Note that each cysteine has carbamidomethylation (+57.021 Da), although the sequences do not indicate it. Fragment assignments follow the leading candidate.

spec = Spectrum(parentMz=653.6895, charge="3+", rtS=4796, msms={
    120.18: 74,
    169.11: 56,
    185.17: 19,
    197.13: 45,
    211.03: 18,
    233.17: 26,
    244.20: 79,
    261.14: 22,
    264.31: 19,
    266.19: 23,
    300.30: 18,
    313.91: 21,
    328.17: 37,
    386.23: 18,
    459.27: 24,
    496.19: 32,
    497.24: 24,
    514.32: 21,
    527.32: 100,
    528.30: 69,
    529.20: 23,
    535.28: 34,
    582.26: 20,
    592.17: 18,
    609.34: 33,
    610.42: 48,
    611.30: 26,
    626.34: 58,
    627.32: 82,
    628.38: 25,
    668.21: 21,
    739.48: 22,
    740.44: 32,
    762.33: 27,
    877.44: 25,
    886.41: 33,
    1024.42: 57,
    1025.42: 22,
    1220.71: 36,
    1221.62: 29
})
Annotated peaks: imm. F = 120.18, y2 = 244.20, y5(2+) = 264.31, b3-H2O = 266.19, y6(2+) = 313.91, y5 = 527.32, y6-NH3 = 609.34, y6 = 626.34, y7 = 739.48, y8 = 886.41, b11 = 1220.71, b11 M+1 = 1221.62
Best match: LGIAMSEEIEFIVPSVPK
Reliability: high
Elemental formula: C90H147N19O27S; Monoisotopic mass: 1958.0435 Da; Matched intensity: 37%; Bonds covered: 5 of 17; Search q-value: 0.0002; Species: Homo sapiens; Precursor neutral mass: 1958.047 Da

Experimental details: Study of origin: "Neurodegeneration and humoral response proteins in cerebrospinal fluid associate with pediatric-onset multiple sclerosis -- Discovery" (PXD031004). The material is from Homo sapiens. Sample details: material: cerebrospinal fluid; time: first demyelinating attack. Digestion of the proteins employed trypsin. Acquired on Orbitrap Fusion. Fragment tolerance: 0.5 m/z.